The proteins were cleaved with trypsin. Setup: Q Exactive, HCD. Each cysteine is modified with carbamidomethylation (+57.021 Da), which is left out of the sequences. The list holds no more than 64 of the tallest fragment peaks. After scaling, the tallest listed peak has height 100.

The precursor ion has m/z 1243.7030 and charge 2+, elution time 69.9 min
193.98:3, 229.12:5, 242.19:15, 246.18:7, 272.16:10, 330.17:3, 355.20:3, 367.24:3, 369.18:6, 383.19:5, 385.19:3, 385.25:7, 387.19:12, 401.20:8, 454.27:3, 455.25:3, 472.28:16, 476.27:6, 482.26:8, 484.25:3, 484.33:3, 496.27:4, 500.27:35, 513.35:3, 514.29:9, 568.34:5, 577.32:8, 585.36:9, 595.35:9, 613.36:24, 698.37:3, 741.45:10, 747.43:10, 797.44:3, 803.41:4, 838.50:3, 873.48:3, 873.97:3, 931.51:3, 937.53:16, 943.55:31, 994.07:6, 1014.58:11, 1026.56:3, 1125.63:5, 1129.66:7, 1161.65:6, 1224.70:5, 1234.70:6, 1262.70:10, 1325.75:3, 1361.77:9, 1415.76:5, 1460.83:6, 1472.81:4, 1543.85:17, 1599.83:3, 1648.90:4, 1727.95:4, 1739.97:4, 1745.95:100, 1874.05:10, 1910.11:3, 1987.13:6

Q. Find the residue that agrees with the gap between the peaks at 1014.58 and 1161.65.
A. Delta = 147.07; match: phenylalanine (F) (residue mass 147.07).

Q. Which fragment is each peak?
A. 246.18 -> y2; 476.27 -> y4; 577.32 -> y5; 747.43 -> y7; 943.55 -> y9; 1014.58 -> y10; 1161.65 -> y11; 1262.70 -> y12; 1361.77 -> y13; 1460.83 -> y14; 1648.90 -> y16; 1745.95 -> y17; 873.48 -> y17++; 1874.05 -> y18; 937.53 -> y18++; 1987.13 -> y19; 994.07 -> y19++; 1129.66 -> y22++; 229.12 -> b2; 330.17 -> b3; 387.19 -> b4; 500.27 -> b5; 613.36 -> b6; 741.45 -> b7; 838.50 -> b8; 1026.56 -> b10; 1125.63 -> b11; 1224.70 -> b12; 1325.75 -> b13; 1472.81 -> b14; 1543.85 -> b15; 1739.97 -> b17; 1727.95 -> y17-H2O; 369.18 -> b4-H2O; 482.26 -> b5-H2O; 595.35 -> b6-H2O; 472.28 -> a5; 585.36 -> a6; 1234.70 -> p-H2O++; 242.19 -> LK internal; 272.16 -> TGI internal; 367.24 -> PVGL internal; 385.19 -> PGMV internal; 385.25 -> TGIL internal; 401.20 -> ETGI internal

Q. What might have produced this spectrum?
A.
  VETGILKPGMVVTFAPVGLTTEVK	99%

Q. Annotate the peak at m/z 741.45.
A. The annotation at m/z 741.45 is b7, which stands for the first 7 residues (VETGILK), charge 1+.

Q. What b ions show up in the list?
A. b2, b3, b4, b5, b6, b7, b8, b10, b11, b12, b13, b14, b15 and b17.

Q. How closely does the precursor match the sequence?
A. The error is +2.0 ppm, given a calculated m/z of 1243.7006.

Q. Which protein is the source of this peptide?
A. Elongation factor 1-alpha (PSYICH_LOCUS10810, A0A9P0CXA2), residues 267 to 290.